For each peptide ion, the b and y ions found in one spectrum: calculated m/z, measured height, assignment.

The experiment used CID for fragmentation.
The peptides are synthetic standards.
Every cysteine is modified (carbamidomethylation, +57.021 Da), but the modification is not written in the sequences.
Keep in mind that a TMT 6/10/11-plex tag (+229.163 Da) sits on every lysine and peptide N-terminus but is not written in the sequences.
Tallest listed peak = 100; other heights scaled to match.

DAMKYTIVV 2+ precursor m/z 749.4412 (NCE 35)
345.197	5	b1
416.234	2	b2
452.770	6	b4++
534.302	9	b5++
547.275	2	b3
584.825	54	b6++
641.367	100	b7++
690.902	75	b8++
904.533	1	b4
951.608	2	y6
1067.596	2	b5
1082.648	2	y7
1153.685	5	y8
1168.644	1	b6

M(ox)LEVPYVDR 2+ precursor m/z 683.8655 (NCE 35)
290.146	9	y2
325.169	2	y5++
377.206	29	b1
389.214	3	y3
439.224	2	y7++
490.290	17	b2
495.766	6	y8++
552.278	13	y4
619.332	79	b3
649.330	54	y5
718.401	55	b4
748.399	70	y6
815.453	4	b5
877.441	22	y7
978.517	15	b6
990.525	46	y8
1077.585	10	b7
1192.612	100	b8

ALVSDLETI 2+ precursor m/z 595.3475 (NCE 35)
233.150	36	y2
362.192	7	y3
414.291	12	b2
475.276	2	y4
513.360	14	b3
677.335	7	y6
715.419	10	b5
828.503	21	b6
957.545	100	b7
1058.593	7	b8

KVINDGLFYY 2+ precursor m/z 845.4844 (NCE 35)
345.145	2	y2
514.829	70	b5++
543.340	19	b6++
587.428	3	b1
599.882	55	b7++
673.416	100	b8++
686.497	2	b2
754.948	43	b9++
799.581	5	b3
913.624	3	b4
1028.651	9	b5
1085.672	2	b6
1198.756	9	b7
1345.824	5	b8

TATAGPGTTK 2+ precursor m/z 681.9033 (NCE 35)
331.218	25	b1
366.726	6	y5++
376.276	32	y1
395.237	4	y6++
402.255	26	b2
477.323	21	y2
503.303	44	b3
516.798	6	y9++
574.340	60	b4
578.371	11	y3
631.361	100	b5
635.393	22	y4
728.414	5	b6
732.445	77	y5
785.435	8	b7
789.467	92	y6
860.504	41	y7
886.483	14	b8
961.552	56	y8
987.531	17	b9
1032.589	36	y9

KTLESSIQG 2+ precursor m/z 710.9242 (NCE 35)
465.805	9	b4++
509.321	5	b5++
552.837	29	b6++
587.428	4	b1
609.379	30	b7++
673.408	100	b8++
688.476	2	b2
801.560	2	b3
930.602	5	b4
1017.634	2	b5
1104.667	5	b6
1217.751	8	b7

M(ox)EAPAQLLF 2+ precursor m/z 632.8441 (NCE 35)
279.170	33	y2
520.313	17	y4
577.285	100	b3
688.403	50	y6
745.375	17	b5
873.434	67	b6
986.518	100	b7